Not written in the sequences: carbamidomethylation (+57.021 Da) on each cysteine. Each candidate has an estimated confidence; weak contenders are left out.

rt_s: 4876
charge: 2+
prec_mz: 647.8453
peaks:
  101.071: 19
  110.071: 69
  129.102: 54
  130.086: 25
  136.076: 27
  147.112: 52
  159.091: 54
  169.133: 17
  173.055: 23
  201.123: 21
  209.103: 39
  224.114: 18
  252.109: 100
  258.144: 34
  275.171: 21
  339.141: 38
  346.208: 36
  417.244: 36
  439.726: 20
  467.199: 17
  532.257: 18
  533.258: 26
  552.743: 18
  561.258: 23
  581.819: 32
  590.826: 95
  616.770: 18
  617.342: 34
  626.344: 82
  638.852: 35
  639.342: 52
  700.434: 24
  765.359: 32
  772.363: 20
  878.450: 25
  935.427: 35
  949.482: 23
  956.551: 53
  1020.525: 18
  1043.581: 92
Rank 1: (carb)-AHSGAQGLLAAQK
ID confidence: very strong
Mods: carbamylation on the N-terminus; Error: -2.2 ppm; Explained intensity: 63%; Bond coverage: 10 of 12; Protein match: Tyrosine--tRNA ligase, mitochondrial (YARS2, Q9Y2Z4); Residues: 31-43; Order taken from the database: G4-A5, G7-L8
Assigned peaks: 101.071 imm Q, 110.071 imm H, 129.102 y1-H2O, 130.086 y1-NH3, 147.112 y1, 224.114 a2, 252.109 b2, 258.144 y2-NH3, 275.171 y2, 339.141 b3, 346.208 y3, 417.244 y4, 439.726 b9^2, 467.199 b5, 581.819 y12-H2O^2, 590.826 y12^2, 700.434 y7, 765.359 b8, 878.450 b9, 949.482 b10, 956.551 y10, 1020.525 b11, 1043.581 y11

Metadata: The sample is from Homo sapiens. The sample: material: cell line; strain: 59M. Digestion protease: trypsin. Method used for fragmentation: HCD.